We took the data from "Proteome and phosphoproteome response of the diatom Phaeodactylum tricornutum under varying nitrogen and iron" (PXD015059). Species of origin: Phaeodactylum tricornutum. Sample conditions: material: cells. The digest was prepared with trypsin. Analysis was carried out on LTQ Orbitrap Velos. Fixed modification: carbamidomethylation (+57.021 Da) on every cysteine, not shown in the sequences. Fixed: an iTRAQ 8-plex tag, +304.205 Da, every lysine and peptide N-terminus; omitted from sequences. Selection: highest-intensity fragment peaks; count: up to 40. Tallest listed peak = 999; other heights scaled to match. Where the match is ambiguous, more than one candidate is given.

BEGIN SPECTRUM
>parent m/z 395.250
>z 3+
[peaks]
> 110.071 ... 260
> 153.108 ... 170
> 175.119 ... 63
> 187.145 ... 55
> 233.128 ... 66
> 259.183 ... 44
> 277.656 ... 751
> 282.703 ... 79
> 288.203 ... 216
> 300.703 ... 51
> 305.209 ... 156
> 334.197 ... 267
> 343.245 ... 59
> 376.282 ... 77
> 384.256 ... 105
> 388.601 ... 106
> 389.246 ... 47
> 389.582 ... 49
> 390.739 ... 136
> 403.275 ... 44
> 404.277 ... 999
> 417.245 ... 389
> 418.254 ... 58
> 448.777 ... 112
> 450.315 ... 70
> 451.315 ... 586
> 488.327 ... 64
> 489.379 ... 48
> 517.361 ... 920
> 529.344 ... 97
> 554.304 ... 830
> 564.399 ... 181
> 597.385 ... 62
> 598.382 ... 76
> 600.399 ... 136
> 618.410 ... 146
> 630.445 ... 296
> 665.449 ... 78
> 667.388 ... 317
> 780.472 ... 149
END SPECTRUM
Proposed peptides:
1. VLLHELR: very strong
Elemental formula: C47[13C]7H94N15[15N]O13 | Theoretical neutral mass: 1182.7391 Da | Intensity explained: 71% | Bond coverage: 6 of 6 | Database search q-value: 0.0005 | Protein's organism: Phaeodactylum tricornutum | Order taken from the database: none
Marked peaks: 110.071 [imm(H)], 175.119 [y1+], 277.656 [y4++], 288.203 [y2+], 334.197 [y5++], 376.282 [a1+], 384.256 [b4++], 389.246 [precursor-H2O+++], 389.582 [precursor-NH3+++], 390.739 [y6++], 404.277 [b1+], 417.245 [y3+], 448.777 [b5++], 517.361 [b2+], 554.304 [y4+], 630.445 [b3+], 667.388 [y5+], 780.472 [y6+]